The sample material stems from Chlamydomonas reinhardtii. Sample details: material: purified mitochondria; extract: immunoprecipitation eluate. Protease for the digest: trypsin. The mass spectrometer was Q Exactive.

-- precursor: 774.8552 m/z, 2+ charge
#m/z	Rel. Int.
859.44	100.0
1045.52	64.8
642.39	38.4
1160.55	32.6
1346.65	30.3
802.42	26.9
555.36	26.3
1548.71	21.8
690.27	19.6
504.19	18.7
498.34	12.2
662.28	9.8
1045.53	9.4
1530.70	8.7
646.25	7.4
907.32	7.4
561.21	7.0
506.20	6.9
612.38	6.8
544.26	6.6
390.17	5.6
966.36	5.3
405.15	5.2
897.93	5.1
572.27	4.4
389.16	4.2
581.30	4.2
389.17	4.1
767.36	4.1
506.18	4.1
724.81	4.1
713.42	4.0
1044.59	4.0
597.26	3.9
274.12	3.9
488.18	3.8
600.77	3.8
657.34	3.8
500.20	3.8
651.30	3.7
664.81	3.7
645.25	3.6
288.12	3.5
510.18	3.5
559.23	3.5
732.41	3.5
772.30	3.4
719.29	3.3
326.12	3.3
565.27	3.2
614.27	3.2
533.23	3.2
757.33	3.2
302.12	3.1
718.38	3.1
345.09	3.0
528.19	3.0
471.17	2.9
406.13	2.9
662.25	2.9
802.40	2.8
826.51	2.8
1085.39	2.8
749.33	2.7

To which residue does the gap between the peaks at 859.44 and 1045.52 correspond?
Spacing 186.08 -> tryptophan (W), residue mass 186.08.

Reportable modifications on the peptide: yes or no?
Modified: yes (carbamidomethylation on C7).

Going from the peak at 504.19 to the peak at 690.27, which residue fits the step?
The distance between the peaks is 186.08, which fits the residue mass of tryptophan (W), 186.08.

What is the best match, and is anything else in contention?
MAWDWGC[+57.0215]SGPILR
P(correct): 0.99

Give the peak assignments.
498.34 [y4] | 504.19 [b4] | 555.36 [y5] | 559.23 [int AWDW] | 572.27 [y10-NH3++] | 642.39 [y6] | 662.28 [a5] | 664.81 [y11-H2O++] | 690.27 [b5] | 802.42 [y7] | 859.44 [y8] | 907.32 [b7] | 1045.52 [y9] | 1160.55 [y10] | 1548.71 [parent]

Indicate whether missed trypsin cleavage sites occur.
No, none.

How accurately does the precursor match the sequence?
Calculation gives m/z 774.8579, hence an error of -3.5 ppm.